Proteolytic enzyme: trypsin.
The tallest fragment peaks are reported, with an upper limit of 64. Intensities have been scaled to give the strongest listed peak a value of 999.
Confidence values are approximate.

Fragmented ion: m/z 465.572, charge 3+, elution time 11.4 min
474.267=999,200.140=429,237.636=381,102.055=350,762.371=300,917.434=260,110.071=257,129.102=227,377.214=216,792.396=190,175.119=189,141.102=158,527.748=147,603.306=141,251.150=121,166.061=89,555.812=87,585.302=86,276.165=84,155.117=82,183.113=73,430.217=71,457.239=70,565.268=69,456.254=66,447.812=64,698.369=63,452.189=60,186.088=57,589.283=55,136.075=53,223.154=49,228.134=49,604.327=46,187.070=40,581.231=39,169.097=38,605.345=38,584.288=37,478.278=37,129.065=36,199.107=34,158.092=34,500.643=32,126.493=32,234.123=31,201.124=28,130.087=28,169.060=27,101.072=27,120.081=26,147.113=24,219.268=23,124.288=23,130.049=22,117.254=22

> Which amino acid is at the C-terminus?
Arginine, i.e. R.

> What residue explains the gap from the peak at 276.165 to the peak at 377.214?
Delta = 101.049; match: threonine (T) (residue mass 101.048).

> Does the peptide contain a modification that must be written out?
No, there is none to report.

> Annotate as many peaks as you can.
474.267 → y4
200.140 → a2
237.636 → y4 2+
102.055 → immonium E
917.434 → y9
110.071 → immonium H
377.214 → y3
792.396 → b8
175.119 → y1
527.748 → y10 2+
603.306 → y5
251.150 → internal IH
585.302 → y5-H2O
276.165 → y2
457.239 → y4-NH3
456.254 → y4-H2O
186.088 → internal GAG
223.154 → internal IH-CO
228.134 → b2
187.070 → internal GE
584.288 → y11 2+
478.278 → b4
129.065 → internal GA
199.107 → internal PT
158.092 → y1-NH3
169.060 → internal GE-H2O
101.072 → internal GA-CO

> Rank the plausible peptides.
NIIHGAGEEPTTR
Probability: 0.99
Other contenders: none

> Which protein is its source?
Uncharacterized protein (SMACR_01240, A0A8S8ZG55), residues 72 to 84.